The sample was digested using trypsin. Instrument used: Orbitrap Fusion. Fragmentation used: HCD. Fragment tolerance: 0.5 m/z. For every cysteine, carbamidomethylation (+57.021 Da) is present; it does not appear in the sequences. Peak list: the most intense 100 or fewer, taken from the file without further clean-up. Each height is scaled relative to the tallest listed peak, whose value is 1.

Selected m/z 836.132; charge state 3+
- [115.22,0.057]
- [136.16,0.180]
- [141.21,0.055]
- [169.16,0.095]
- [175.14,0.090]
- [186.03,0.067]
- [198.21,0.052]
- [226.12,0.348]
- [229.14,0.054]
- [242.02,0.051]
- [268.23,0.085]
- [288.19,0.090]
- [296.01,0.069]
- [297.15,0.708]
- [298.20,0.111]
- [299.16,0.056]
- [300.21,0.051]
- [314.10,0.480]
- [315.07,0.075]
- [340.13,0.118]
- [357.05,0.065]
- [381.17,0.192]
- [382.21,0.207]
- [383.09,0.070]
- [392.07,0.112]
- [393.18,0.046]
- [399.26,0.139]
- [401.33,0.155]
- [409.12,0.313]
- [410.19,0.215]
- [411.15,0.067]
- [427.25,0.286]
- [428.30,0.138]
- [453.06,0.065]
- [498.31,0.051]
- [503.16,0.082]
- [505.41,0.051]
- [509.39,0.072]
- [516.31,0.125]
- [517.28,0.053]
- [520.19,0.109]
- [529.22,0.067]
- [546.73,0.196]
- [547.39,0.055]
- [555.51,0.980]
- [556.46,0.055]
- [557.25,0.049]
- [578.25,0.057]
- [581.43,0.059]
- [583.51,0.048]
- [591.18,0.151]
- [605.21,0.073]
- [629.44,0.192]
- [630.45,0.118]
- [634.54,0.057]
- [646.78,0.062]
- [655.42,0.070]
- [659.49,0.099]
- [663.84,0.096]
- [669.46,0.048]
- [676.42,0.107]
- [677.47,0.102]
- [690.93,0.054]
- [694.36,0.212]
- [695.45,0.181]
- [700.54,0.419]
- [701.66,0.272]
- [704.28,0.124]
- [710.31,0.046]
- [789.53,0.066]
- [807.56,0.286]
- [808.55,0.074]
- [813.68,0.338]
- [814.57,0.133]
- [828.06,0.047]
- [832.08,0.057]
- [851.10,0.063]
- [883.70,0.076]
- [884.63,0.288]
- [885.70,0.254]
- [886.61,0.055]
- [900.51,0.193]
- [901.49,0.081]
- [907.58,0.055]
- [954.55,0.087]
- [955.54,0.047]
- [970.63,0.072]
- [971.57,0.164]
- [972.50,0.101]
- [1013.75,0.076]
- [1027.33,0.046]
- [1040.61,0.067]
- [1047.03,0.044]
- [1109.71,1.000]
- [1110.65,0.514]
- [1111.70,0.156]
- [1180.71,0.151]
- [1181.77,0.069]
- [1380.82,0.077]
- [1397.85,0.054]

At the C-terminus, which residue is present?
Arginine, R.

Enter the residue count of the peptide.
The peptide is 24 residues long.

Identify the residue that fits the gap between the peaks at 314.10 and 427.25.
They sit 113.15 apart, and that matches leucine or isoleucine (L/I) (residue mass 113.08).

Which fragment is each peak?
  1109.71 y10
  555.51 y10 2+
  297.15 b3-NH3
  1110.65 y10 iso1
  314.10 b3
  700.54 y6
  813.68 y7
  884.63 y8
  807.56 b8
  427.25 b4
  694.36 b7
  629.44 y5
  136.16 immonium Y
  401.33 y3
  591.18 y11 2+ or b12-H2O 2+
  1180.71 y11
  399.26 a4
  814.57 y7 iso1
  516.31 y4
  676.42 b7-H2O
  663.84 b13 2+
  169.16 b2-NH3
  175.14 y1
  288.19 y2
  808.55 b8 iso1
  970.63 b9
  1181.77 y11 iso1
  186.03 b2
  1040.61 y20 2+
  789.53 b8-H2O
  1397.85 b14
  517.28 y4 iso1
  498.31 y4-H2O

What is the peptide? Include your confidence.
#1 QGQIPAVIYGGNQAPQAIAIDLIR | 0.99

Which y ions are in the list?
y1, y2, y3, y4, y5, y6, y7, y8, y10, y11 and y20.

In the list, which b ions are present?
b2, b3, b4, b7, b8, b9, b13 and b14.